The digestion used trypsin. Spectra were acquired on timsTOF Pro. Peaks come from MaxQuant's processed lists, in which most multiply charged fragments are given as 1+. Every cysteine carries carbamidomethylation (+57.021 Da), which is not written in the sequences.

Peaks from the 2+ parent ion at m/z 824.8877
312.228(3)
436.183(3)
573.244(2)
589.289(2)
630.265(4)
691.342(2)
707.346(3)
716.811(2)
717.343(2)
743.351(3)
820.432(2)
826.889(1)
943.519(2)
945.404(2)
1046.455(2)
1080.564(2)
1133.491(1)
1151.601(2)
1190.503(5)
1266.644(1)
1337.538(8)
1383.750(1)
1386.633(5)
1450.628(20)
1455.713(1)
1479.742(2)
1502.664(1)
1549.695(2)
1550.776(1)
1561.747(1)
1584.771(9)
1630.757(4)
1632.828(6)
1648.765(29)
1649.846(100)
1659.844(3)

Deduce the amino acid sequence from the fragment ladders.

At charge 2+, a precursor m/z of 824.8877 gives a neutral mass of 1647.761 Da.

Reading from the C-terminal end, the y series starts at water plus a proton (19.018):
y ion 436.183: +417.165 = a stretch of undetermined residues
y ion 573.244: +137.061 = H
y ion 630.265: +57.021 = G
y ion 743.351: +113.086 = L/I
y ion 945.404: +202.053 = a gap that fits D + S (order open)
y ion 1046.455: +101.051 = T
y ion 1133.491: +87.036 = S
y ion 1190.503: +57.012 = G
y ion 1337.538: +147.035 = M(+15.99)
y ion 1450.628: +113.090 = L/I
y ion 1549.695: +99.067 = V
Last y ion to whole peptide (MH+): 99.07 = V

b series, reading in from the N-terminus, initial value a proton (1.007):
b ion 312.228: +311.221 = a stretch of undetermined residues
b ion 1502.664: +1190.436 = a stretch of undetermined residues
The last b ion falls 128.09 short of MH+ minus water, which corresponds to K

Joining the ladders at b 1502.664 and y 436.183: 289.07 = a gap that fits C(+57.02) + E (order open)

These steps get as far as VVLM[Oxidation]GST<gap 202.053>LGH<gap 289.07>K, leaving the gaps open. Any L could be I.

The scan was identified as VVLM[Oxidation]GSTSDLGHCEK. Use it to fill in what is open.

SD weighs 202.059, for the gap of 202.053.
C[Carbamidomethyl]E weighs 289.073, for the gap of 289.07.
Whole peptide: calculated 1647.760 Da, measured 1647.761.

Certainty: 99%
Peaks accounted for:
b3	312.228
y3	436.183
y4	573.244
y5	630.265
y13-18^2+	716.811
y6	743.351
y8	945.404
y9	1046.455
y10	1133.491
y11	1190.503
y12	1337.538
y13-64	1386.633
y13	1450.628
b14	1502.664
y14	1549.695
precursor	1648.765